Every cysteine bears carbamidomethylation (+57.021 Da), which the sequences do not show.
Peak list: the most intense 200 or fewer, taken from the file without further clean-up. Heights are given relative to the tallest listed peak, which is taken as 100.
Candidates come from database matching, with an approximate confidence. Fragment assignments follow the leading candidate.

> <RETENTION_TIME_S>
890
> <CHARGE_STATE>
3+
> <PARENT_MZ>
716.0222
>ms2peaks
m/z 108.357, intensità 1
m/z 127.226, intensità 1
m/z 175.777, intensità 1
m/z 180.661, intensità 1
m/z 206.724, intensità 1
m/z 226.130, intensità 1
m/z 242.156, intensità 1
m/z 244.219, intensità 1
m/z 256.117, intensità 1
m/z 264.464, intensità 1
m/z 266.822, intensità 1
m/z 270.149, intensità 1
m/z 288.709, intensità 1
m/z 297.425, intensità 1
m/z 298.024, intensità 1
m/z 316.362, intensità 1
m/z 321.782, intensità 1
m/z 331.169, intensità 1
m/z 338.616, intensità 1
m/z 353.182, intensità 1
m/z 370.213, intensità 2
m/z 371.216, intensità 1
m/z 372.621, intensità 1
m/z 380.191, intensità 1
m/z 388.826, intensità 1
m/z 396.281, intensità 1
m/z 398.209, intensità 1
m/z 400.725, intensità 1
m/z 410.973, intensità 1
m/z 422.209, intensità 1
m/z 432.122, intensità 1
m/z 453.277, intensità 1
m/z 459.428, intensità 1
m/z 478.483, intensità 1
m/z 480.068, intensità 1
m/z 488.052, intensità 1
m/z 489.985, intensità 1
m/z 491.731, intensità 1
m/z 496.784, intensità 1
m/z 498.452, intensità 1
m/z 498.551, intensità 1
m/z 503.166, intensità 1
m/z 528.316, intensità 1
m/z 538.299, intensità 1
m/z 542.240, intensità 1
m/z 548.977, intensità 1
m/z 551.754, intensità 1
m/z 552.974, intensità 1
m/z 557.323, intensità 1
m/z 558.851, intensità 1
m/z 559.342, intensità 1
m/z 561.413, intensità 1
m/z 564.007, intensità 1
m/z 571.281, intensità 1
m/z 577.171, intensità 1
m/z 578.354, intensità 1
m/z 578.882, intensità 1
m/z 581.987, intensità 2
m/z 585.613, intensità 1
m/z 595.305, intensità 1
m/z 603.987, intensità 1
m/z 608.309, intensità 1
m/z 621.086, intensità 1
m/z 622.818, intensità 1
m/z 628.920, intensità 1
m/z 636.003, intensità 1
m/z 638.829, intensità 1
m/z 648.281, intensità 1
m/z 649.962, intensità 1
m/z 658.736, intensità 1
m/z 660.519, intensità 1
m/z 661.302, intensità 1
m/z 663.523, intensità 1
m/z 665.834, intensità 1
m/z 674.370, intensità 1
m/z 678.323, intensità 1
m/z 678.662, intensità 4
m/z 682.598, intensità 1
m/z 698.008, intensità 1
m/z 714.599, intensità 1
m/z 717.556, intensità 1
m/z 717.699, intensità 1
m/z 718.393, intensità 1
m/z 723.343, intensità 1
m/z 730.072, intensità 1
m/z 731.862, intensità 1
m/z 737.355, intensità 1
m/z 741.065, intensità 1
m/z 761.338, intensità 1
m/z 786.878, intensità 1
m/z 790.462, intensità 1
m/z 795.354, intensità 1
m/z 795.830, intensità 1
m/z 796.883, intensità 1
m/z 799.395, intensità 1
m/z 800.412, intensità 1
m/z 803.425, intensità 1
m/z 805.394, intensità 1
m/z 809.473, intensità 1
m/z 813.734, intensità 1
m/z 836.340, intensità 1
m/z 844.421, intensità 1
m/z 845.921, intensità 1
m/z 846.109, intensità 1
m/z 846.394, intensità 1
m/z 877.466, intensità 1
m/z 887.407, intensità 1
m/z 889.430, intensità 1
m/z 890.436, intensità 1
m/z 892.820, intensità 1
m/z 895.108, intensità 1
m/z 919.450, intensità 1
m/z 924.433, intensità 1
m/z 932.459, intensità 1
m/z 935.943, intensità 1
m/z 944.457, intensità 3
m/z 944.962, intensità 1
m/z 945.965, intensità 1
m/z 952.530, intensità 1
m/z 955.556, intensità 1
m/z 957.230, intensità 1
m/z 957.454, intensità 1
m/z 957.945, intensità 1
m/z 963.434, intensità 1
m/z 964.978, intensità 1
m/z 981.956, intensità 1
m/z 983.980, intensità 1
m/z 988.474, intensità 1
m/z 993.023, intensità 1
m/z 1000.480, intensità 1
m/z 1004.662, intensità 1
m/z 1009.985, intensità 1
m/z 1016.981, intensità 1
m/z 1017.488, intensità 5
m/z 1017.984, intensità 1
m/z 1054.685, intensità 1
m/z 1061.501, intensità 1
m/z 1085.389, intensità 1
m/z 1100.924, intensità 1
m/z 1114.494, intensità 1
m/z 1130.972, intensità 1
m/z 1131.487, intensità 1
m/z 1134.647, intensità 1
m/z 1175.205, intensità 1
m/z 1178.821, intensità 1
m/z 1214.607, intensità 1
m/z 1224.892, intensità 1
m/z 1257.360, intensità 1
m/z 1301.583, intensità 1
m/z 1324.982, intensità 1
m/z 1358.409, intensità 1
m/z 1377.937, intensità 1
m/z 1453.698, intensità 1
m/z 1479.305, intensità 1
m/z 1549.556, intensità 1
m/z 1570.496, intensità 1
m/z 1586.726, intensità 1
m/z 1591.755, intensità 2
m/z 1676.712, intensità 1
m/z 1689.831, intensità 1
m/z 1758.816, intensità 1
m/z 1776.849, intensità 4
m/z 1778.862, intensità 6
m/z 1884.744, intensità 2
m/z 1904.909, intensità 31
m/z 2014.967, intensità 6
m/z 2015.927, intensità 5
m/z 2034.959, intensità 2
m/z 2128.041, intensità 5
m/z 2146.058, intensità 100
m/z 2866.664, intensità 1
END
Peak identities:
| m/z | ion |
|---|---|
| 353.182 | b3-17 |
| 370.213 | b3 |
| 371.216 | b3+i |
| 503.166 | int EEED |
| 538.299 | b5-18 |
| 559.342 | y5 |
| 595.305 | y10^2 |
| 638.829 | y11^2 |
| 665.834 | y12-17^2 |
| 674.370 | y6 |
| 723.343 | y13-17^2 |
| 731.862 | y13^2 |
| 786.878 | y14-18^2 |
| 799.395 | b7 |
| 803.425 | y7 |
| 932.459 | y8 |
| 944.457 | y17-17^2 |
| 944.962 | y17-17^2+i |
| 957.454 | b9 |
| 1000.480 | b18^2 |
| 1016.981 | y18^2 |
| 1061.501 | y9 |
| 1214.607 | b11 |
| 1689.831 | y15 |
| 1758.816 | y16-18 |
| 1776.849 | y16 |
| 1904.909 | y17 |
| 2014.967 | y18-18 |
| 2015.927 | y18-17 |
| 2146.058 | prec |
Assignment: IQQSVQDASKEEEDTPLTK (prob. 90%)
Backbone bonds with an ion: 14 of 18
Neutral mass: 2145.045 Da

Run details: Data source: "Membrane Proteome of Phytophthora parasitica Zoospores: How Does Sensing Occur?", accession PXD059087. Organism of origin: Phytophthora nicotianae. Sample conditions: material: zoospore flagella membrane fraction; time: zoospore stage; medium: V8 liquid medium, then 2% water agar for 7 days, zoospores released in water; extract: membrane-enriched (Mem-PER), SDS-PAGE gel band in-gel tryptic digest. The digest was prepared with trypsin. Recorded on timsTOF Pro.